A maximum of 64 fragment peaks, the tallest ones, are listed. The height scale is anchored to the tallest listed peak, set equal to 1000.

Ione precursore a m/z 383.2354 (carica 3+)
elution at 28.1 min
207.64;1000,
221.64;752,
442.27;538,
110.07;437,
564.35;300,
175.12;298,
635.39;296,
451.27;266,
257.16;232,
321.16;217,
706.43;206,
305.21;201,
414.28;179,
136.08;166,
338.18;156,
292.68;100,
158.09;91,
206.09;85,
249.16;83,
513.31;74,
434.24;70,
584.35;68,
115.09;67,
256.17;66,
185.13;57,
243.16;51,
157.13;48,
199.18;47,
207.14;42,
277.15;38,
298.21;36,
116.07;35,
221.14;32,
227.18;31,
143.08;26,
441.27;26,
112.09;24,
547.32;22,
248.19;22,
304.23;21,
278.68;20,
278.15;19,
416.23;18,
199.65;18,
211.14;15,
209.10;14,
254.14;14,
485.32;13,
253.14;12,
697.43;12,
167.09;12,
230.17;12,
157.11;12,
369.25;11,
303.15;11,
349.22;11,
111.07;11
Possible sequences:
* (+304.21)-HAALLYR (99%)
Formula: C47[13C]7H87N13[15N]2O12; Monoisotopic mass: 1146.6834 Da; Precursor mass error: +0.8 ppm; Explained intensity: 78%; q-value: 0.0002; Taxon: Homo sapiens; Order not shown by the fragments: none
Peak identities: 110.07 immonium H; 112.09 immonium R-NH3; 115.09 internal AA-CO; 136.08 immonium Y; 143.08 internal AA; 157.11 y1-H2O; 157.13 internal AL-CO; 158.09 y1-NH3; 175.12 y1; 185.13 internal AL; 199.18 internal LL-CO; 221.64 b1^2; 227.18 internal LL; 249.16 internal LY-CO; 256.17 internal AAL; 257.16 b2^2; 277.15 internal LY; 292.68 b3^2; 298.21 internal ALL; 305.21 intact tag; 321.16 y2-NH3; 338.18 y2; 349.22 b4^2; 369.25 internal AALL; 414.28 a1; 434.24 y3-NH3; 442.27 b1; 451.27 y3; 485.32 a2; 513.31 b2; 547.32 y4-NH3; 564.35 y4; 584.35 b3; 635.39 y5; 697.43 b4; 706.43 y6

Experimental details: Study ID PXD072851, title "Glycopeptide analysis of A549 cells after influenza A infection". Sample conditions: organism: Homo sapiens; influenza A virus; strain: A549; material: cells; fraction: F13. Proteins were cut into peptides with trypsin. For these spectra the fragmentation method was HCD.